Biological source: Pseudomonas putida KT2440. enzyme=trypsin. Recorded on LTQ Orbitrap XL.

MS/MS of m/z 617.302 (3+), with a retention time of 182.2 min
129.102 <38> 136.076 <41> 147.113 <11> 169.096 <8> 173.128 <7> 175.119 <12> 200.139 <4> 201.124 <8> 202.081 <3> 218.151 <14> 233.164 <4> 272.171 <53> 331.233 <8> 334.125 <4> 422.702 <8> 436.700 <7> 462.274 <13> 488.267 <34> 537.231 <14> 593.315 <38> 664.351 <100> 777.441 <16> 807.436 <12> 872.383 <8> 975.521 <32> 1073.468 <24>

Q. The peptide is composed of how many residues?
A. 17 amino acid residues.

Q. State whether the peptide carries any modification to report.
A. Nope.

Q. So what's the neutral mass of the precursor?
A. (m/z − 1.00728) × 3 = 1848.884 Da.

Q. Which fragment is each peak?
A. 147.11: y1 | 218.15: y2 | 331.23: y3 | 462.27: y4 | 593.32: y5 | 664.35: y6 | 777.44: y7 | 872.38: b8 | 436.70: b8++ | 1073.47: b10 | 537.23: b10++ | 129.10: y1-H2O | 200.14: y2-H2O | 201.12: y2-NH3 | 202.08: int SN | 334.13: int AMM

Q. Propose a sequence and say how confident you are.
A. DKTHGDFASNIAMMLAK
Estimated confidence: confident, 99%
Other candidates: nothing close

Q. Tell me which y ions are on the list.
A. y1, y2, y3, y4, y5, y6 and y7.

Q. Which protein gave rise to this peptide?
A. Arginine--tRNA ligase (argS, Q88CU1), residues 37 to 53.

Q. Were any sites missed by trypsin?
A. Total missed: 1 (after K2).

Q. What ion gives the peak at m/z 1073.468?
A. Identity of m/z 1073.468: b10 - the first 10 residues (DKTHGDFASN), charge 1+.